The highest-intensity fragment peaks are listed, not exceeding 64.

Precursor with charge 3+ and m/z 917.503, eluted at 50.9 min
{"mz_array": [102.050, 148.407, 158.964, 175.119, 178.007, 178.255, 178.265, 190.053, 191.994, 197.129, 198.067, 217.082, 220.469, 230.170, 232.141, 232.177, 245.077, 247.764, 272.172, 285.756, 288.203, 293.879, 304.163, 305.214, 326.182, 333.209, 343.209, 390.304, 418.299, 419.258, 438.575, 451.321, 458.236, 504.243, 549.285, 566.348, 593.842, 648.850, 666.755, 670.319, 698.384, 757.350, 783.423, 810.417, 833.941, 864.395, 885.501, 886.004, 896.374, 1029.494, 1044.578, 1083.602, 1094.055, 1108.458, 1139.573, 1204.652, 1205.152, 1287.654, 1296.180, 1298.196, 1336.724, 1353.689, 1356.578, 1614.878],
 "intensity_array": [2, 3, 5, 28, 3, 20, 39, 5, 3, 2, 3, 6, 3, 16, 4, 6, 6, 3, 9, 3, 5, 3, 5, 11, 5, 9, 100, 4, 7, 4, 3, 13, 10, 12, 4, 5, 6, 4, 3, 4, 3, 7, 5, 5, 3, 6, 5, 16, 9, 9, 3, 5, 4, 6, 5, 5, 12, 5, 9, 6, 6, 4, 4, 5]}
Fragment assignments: 175.119 y(1), 343.209 y(3), 458.236 y(4), 670.319 y(6), 757.350 y(7), 1336.724 y(9), 419.258 b(1), 593.842 b(5)^2, 1204.652 b(13)^2, 326.182 y(3)-17, 305.214 whole tag, 1205.152 b(13)^2 13C
Likeliest peptide: [TMTpro]-NGK[TMTpro]YDLDFK[TMTpro]SPDDPAR
Assignment confidence: firm
Alternative assignments: none close
Mods: a TMTpro tag on the N-terminus, a TMTpro tag on K3 and a TMTpro tag on K9
Formula: C104[13C]21H195N25[15N]6O37
Theoretical neutral mass: 2749.4857 Da
Bonds covered: 8 of 15
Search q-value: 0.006
Protein match: Beta-enolase (Eno3, P21550)
Residues: 254-269
Residues the ladder does not order: G2-D5, L6-D7, F8-K9, P11-D12, P14-A15
Apparently also in the isolation window: [TMTpro]-EDAEDK[TMTpro]VTFPDNYDAEER [z=3] - 304.163 y(2), 504.243 y(4), 549.285 b(2), 864.395 b(5), 896.374 y(7), 1108.458 y(9), 1356.578 y(11)

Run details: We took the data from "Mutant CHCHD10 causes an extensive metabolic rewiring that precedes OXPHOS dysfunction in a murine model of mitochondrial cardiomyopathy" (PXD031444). Source species: Mus musculus. Sample conditions: material: heart. The enzyme used for digestion was trypsin. How were the spectra acquired? On Orbitrap Fusion Lumos, using HCD.